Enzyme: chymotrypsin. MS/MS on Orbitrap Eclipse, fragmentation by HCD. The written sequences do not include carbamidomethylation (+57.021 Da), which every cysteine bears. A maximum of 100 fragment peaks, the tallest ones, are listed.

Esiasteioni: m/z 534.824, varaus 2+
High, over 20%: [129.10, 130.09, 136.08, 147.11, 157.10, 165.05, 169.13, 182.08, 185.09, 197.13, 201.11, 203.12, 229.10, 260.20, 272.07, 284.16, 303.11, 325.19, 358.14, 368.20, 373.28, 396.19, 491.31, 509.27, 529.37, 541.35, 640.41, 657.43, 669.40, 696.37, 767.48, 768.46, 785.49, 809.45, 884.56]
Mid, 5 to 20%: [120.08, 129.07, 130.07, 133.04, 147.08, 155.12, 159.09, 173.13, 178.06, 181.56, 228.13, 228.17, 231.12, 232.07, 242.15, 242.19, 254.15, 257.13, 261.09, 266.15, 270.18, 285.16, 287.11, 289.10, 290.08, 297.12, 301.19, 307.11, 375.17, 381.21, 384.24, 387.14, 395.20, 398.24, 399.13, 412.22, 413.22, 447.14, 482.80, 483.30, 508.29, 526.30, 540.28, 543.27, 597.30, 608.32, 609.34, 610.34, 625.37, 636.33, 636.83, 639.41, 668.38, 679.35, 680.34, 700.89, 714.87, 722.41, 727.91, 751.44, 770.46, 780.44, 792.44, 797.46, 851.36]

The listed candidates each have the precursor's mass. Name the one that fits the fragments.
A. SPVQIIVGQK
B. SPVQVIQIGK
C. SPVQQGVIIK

C, namely SPVQQGVIIK. The number of matched b and y ions is 8 for A, 8 for B and 15 for C.

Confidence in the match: near certain
Assignments:
y1-H2O: 129.10
y1-NH3: 130.09
y1: 147.11
a2: 157.10
internal-PV-CO: 169.13
b2: 185.09
internal-PV: 197.13
internal-VQ: 228.13
y2-H2O: 242.19
internal-QQ: 257.13
y2: 260.20
b3-H2O: 266.15
internal-GVI: 270.18
b3: 284.16
internal-QGV: 285.16
internal-PVQ: 325.19
y3: 373.28
internal-QGVI: 398.24
b4: 412.22
internal-VQQG: 413.22
y9-NH3^2+: 482.80
y9-NH3^2+ isotope: 483.30
y9^2+: 491.31
y5: 529.37
b5: 540.28
b6: 597.30
internal-PVQQGV: 609.34
y6-NH3: 640.41
y6: 657.43
a7: 668.38
b7-NH3: 679.35
b7: 696.37
y7-NH3: 768.46
y7: 785.49
b8: 809.45
y8: 884.56